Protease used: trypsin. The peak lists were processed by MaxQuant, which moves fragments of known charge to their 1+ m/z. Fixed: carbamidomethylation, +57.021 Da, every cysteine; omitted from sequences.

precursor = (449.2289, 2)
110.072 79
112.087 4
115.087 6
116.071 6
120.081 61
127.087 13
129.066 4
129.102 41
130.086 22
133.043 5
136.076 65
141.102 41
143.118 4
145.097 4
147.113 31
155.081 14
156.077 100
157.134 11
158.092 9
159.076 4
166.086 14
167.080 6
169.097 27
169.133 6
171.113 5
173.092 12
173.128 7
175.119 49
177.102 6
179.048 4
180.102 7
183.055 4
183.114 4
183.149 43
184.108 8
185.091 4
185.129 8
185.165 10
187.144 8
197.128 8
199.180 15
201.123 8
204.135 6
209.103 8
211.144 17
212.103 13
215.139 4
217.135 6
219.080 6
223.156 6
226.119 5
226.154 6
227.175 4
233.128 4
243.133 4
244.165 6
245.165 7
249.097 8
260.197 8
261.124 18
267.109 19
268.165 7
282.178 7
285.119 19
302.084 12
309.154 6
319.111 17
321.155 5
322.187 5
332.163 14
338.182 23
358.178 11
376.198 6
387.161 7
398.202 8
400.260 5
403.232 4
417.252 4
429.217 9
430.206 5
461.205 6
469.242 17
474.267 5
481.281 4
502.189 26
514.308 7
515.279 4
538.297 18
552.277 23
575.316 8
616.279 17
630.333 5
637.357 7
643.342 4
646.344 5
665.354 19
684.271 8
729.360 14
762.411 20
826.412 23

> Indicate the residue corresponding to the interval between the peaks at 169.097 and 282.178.
Gap of 113.081 observed, consistent with residue mass 113.084 for leucine or isoleucine (L/I).

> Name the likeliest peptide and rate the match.
APLM[+15.9949]ALEH
How sure: 0.99

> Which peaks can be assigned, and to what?
- H immonium, 110.07
- a2+, 141.10
- y1+, 156.08
- b2+, 169.10
- y4-H2O++, 226.12
- y2-H2O+, 267.11
- b3+, 282.18
- y2+, 285.12
- int. LM[+15.9949]A, 332.16
- int. PLM[+15.9949], 358.18
- y3+, 398.20
- b4+, 429.22
- int. M[+15.9949]ALE, 461.21
- y4+, 469.24
- y5-CH4SO+, 552.28
- y5+, 616.28
- y6+, 729.36
- y7-CH4SO+, 762.41
- y7+, 826.41

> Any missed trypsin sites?
No, none.

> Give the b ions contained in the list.
b2, b3 and b4.

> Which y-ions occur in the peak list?
y1, y2, y3, y4, y5, y6 and y7.

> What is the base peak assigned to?
That peak, m/z 156.077, is y1+: the last residue (H), charge 1+.